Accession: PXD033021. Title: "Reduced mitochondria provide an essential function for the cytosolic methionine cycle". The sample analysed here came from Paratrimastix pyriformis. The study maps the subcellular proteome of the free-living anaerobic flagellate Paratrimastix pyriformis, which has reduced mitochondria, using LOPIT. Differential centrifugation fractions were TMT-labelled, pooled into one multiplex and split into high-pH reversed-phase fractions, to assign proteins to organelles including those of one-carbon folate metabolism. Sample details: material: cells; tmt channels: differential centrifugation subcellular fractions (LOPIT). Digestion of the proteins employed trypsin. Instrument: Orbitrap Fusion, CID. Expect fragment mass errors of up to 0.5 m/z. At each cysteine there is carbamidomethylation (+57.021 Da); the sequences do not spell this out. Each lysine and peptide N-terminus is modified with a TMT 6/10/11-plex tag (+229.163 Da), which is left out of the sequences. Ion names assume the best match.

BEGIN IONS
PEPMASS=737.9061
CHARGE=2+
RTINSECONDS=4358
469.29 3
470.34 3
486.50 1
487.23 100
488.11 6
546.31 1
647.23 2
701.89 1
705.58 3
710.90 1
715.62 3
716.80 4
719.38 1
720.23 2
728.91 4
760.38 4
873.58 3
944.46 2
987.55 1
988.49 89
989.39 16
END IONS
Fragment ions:
y4-H2O	469.29
y4-NH3	470.34
y4	487.23
y4 iso1	488.11
b3	546.31
p-H2O++	728.91
b5	760.38
b6	873.58
b7	988.49
b7 iso1	989.39
Putative peptide: NTTTILDPSQR
Assignment confidence: almost certain
PTMs: only the fixed ones | Cleavages seen: 4 of 10 | Source protein: Vacuolar protein sorting-associated protein 13 (PAPYR_3397, A0ABQ8UMH0) | Protein positions: 1961-1971 | Species: Paratrimastix pyriformis | Precursor neutral mass: 1473.798 Da